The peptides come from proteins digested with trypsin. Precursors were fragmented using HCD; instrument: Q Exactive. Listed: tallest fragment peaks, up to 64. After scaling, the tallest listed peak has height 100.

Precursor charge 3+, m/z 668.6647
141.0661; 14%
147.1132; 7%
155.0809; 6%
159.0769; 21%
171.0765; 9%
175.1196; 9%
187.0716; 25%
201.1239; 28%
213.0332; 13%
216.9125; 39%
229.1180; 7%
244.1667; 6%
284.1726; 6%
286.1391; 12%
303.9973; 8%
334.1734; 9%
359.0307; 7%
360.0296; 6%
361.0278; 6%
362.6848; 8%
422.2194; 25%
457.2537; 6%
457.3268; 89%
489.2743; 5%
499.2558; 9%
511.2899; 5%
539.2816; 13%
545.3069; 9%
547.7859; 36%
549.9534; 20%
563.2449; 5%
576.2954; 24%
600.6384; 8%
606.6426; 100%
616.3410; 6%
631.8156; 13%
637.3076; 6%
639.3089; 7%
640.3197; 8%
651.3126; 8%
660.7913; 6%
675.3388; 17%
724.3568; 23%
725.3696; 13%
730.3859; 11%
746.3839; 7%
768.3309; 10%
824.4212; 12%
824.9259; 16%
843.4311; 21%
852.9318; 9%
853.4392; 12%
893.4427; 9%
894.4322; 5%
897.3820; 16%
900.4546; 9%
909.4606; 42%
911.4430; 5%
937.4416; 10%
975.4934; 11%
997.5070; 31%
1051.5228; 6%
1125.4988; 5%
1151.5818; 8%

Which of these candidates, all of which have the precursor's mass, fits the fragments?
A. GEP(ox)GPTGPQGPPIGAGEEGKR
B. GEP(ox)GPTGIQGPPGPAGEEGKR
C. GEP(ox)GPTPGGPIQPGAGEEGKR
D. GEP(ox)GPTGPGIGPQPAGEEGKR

B, GEP(ox)GPTGIQGPPGPAGEEGKR. Totals of matched b and y ions: 9 for A, 18 for B, 10 for C and 11 for D.

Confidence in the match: 90%
Annotated peaks: y1+ = 175.1196; y4+ = 489.2743; y6+ = 675.3388; y7+ = 746.3839; y8+ = 843.4311; y8++ = 422.2194; y9+ = 900.4546; y10+ = 997.5070; y10++ = 499.2558; y11++ = 547.7859; y12+ = 1151.5818; y12++ = 576.2954; y13++ = 640.3197; y15++ = 725.3696; y17++ = 824.4212; y18++ = 852.9318; y19++ = 909.4606; y19+++ = 606.6426; b2+ = 187.0716; y13-NH3++ = 631.8156; a2+ = 159.0769; internal-P(ox)GPTGI = 539.2816; y17++ isotope = 824.9259; y18++ isotope = 853.4392